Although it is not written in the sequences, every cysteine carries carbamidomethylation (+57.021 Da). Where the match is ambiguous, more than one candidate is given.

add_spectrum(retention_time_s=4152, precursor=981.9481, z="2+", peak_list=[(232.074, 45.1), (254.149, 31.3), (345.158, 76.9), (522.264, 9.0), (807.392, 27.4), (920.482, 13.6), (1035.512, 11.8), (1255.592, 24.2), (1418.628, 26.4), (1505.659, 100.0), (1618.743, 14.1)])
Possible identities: {"ACLISM[Dioxidation]GYDLGEVEFAR": "90%"}
Intensity explained: 92%
Bond coverage: 9 of 16
Protein: Alpha-actinin-3 (Actn3, O88990)
Protein positions: 786-802
Taxon: Mus musculus
Precursor neutral mass: 1961.882 Da
Ion assignments:
ion	m/z
b2	232.074
b3	345.158
y4	522.264
y7	807.392
y8	920.482
y9	1035.512
y11	1255.592
y12	1418.628
y13	1505.659
y14	1618.743

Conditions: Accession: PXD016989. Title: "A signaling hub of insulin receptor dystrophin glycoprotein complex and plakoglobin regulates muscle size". The sample derives from Mus musculus. Experimental condition: extract: anion exchange (Resource Q) protein complex fraction, SDS-PAGE lane in-gel digest. The peptides come from proteins digested with trypsin. MS/MS on Q Exactive, fragmentation by HCD.